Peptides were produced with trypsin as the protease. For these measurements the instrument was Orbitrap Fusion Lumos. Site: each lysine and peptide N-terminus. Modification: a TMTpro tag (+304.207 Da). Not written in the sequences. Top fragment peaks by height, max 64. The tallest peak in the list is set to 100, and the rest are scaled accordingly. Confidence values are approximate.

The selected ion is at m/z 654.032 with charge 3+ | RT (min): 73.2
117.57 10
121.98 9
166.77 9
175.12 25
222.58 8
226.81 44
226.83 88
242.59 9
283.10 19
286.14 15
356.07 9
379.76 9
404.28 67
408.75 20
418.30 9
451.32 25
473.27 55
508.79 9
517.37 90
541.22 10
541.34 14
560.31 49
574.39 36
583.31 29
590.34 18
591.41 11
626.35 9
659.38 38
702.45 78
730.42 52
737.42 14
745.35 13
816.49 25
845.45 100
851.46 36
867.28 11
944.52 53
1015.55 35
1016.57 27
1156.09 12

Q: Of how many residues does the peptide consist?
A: The peptide has 16 residues.

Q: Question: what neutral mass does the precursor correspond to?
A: 1959.074 Da, i.e. (m/z − 1.00728) × 3.

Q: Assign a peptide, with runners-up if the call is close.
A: {"VIGQNEAVDAVSNAIR": "very high, 99%"}

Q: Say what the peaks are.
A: 175.12 = y1, 286.14 = internal AVD, 404.28 = b1, 517.37 = b2, 560.31 = y5, 574.39 = b3, 659.38 = y6, 702.45 = b4, 730.42 = y7, 816.49 = b5, 845.45 = y8, 944.52 = y9, 1015.55 = y10, 1016.57 = b7

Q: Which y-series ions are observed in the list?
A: y1, y5, y6, y7, y8, y9 and y10.

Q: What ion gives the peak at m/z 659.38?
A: m/z 659.38: y6, the last 6 residues (VSNAIR), charge 1+.

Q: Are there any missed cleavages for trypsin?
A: Count: 0.